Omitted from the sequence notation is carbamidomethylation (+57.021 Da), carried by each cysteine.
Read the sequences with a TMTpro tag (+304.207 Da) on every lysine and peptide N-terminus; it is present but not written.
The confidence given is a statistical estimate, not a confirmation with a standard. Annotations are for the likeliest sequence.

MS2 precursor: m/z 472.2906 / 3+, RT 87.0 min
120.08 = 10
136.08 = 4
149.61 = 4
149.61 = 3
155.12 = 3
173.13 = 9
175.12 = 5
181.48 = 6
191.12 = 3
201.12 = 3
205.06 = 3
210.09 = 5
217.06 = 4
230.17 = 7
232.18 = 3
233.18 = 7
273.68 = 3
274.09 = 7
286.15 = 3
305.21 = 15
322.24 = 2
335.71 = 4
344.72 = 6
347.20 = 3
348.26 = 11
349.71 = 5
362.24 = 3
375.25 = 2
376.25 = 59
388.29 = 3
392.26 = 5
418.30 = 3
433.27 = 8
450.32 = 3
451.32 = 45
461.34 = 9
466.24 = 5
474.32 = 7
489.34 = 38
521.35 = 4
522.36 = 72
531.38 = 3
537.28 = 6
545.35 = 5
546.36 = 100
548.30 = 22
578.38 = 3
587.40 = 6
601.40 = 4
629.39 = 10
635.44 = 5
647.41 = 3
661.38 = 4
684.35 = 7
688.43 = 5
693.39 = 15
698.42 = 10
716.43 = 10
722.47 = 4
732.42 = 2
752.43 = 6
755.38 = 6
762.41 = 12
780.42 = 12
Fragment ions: 173.13 = int. SL-CO; 201.12 = int. SL; 205.06 = int. GM(ox); 305.21 = intact tag; 348.26 = a1; 376.25 = b1; 451.32 = y1; 461.34 = a2; 489.34 = b2; 522.36 = y2; 546.36 = b3; 629.39 = b4-CH4SO; 635.44 = y3; 693.39 = b4; 716.43 = b5-CH4SO; 722.47 = y4; 752.43 = a5; 762.41 = b5-H2O; 780.42 = b5
Possible sequences:
- AIGM(ox)SLAK - 0.99
Theoretical neutral mass: 1413.8511 Da | Mass error: -0.8 ppm | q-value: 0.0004 | Neutral mass: 1413.850 Da

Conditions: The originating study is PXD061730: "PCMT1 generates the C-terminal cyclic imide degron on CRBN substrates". The study's record names Homo sapiens and Mus musculus. Urea lysis, reduction and alkylation, methanol-chloroform precipitation, Lys-C/trypsin digestion, TMTpro 16-plex labelling, high-pH reverse-phase fractionation into 20 pooled fractions, LC-MS/MS on an Orbitrap Eclipse. Conditions of this sample: run type: fraction series; material: hippocampus; tmt channels: wild type and Crbn knockout mice (4 each); fraction: 7. Protein cleavage by trypsin. Fragment spectra were generated by HCD and measured on Orbitrap Eclipse.